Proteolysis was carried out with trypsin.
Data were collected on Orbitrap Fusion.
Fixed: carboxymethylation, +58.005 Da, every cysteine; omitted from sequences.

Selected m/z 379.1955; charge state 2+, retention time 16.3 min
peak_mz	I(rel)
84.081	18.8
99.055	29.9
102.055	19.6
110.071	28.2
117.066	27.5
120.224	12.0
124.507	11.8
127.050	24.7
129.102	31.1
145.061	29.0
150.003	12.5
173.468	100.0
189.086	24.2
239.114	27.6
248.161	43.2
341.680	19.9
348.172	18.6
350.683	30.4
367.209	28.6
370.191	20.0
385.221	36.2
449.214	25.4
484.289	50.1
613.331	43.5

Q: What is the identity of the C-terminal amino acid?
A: Lysine (K).

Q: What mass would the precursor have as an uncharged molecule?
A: Subtract 1.00728 from the m/z and multiply the result by 2: 756.376 Da.

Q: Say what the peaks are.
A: 248.161 (y2); 385.221 (y3); 484.289 (y4); 613.331 (y5); 350.683 (y6 2+); 145.061 (b2); 129.102 (y1-H2O); 367.209 (y3-H2O); 341.680 (y6-H2O 2+); 127.050 (b2-H2O); 117.066 (a2); 370.191 (precursor-H2O 2+); 239.114 (int HT); 84.081 (imm K-NH3); 102.055 (imm E); 110.071 (imm H)

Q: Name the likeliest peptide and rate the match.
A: GSEVHTK [very strong]

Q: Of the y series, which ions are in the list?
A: y2, y3, y4, y5 and y6.

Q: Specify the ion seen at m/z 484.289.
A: The peak at m/z 484.289 is y4: the last 4 residues (VHTK), charge 1+.